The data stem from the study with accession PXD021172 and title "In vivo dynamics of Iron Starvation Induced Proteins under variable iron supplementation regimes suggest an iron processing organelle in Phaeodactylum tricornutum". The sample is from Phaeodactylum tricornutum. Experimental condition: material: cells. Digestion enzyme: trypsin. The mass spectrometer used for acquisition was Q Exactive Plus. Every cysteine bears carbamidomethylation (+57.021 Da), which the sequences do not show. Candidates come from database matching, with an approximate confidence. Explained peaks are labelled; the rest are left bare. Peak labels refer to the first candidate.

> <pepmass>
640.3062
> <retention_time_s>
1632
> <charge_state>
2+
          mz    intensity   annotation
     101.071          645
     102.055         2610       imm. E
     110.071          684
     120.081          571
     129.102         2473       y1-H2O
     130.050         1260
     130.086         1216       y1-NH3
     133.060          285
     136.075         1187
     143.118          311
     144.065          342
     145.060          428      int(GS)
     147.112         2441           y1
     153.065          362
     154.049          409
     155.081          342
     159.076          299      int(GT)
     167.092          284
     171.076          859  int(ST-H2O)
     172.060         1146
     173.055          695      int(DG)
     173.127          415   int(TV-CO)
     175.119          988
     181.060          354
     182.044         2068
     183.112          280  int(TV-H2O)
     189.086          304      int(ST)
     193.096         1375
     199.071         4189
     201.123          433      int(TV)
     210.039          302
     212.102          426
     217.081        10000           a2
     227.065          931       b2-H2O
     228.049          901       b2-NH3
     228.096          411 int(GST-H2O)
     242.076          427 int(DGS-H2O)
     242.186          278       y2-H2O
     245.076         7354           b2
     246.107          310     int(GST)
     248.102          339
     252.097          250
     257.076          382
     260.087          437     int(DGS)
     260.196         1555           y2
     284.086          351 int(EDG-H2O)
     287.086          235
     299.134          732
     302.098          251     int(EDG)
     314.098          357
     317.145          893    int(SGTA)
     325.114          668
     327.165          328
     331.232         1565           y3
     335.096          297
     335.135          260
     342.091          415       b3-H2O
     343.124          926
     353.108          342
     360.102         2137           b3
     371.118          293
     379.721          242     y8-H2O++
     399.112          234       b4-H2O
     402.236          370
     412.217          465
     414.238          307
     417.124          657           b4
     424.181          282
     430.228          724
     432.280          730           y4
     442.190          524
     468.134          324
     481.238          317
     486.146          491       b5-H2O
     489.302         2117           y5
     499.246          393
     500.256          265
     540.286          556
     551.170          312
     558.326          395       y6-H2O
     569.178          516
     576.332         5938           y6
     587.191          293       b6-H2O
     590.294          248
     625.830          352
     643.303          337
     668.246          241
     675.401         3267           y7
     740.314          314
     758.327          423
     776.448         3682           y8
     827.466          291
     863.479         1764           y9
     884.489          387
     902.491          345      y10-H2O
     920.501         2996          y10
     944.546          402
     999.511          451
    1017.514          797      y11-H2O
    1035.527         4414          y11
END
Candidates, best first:
* N[Deamidated]EDGSTVSGTALK | highly likely, 95%
PTMs: deamidation on N1
Monoisotopic mass: 1278.5939 Da
Explained intensity: 69%
Backbone bonds with an ion: 11 of 12
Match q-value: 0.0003
Protein match: Uncharacterized protein (PTTT1_LOCUS39312, A0A8J9TIT4)
Position in protein: 61-73
Precursor neutral mass: 1278.598 Da
Residues whose order the peaks leave open: N1-E2